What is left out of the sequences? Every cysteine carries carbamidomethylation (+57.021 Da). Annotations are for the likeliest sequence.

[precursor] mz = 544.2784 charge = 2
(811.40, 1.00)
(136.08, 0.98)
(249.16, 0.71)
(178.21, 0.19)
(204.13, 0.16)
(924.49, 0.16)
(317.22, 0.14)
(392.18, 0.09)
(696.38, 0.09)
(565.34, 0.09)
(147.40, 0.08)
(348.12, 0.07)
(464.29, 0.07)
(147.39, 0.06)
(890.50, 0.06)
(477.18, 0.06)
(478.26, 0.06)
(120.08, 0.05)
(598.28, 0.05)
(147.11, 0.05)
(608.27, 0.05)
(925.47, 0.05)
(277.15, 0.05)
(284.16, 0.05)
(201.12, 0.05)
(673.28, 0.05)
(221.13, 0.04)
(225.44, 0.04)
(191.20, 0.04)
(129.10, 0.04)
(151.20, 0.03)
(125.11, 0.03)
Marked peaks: {"immonium F": 120.08, "y1-18": 129.10, "immonium Y": 136.08, "y1": 147.11, "y2": 204.13, "a2": 249.16, "b2": 277.15, "y3": 317.22, "b3": 392.18, "y4": 464.29, "y5": 565.34, "y6": 696.38, "y7": 811.40, "y8": 924.49}
Putative peptide: YLDMTFLGK
Certainty: near certain, 99%
Formula: C51H78N10O14S
Calculated monoisotopic mass: 1086.5420 Da
Mass error: +0.3 ppm
Intensity explained: 78%

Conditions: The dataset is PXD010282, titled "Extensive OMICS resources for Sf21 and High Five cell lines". Organisms in this study: Spodoptera frugiperda and Trichoplusia ni. Recorded for this sample: strain: High Five; material: cells; extract: tryptic peptides, high pH reversed-phase prefractionated; method: MaxQuant Andromeda peak list, HCD FTMS. Digestion of the proteins employed trypsin. Where isotope peaks gave a fragment's charge, it was converted to its singly charged m/z.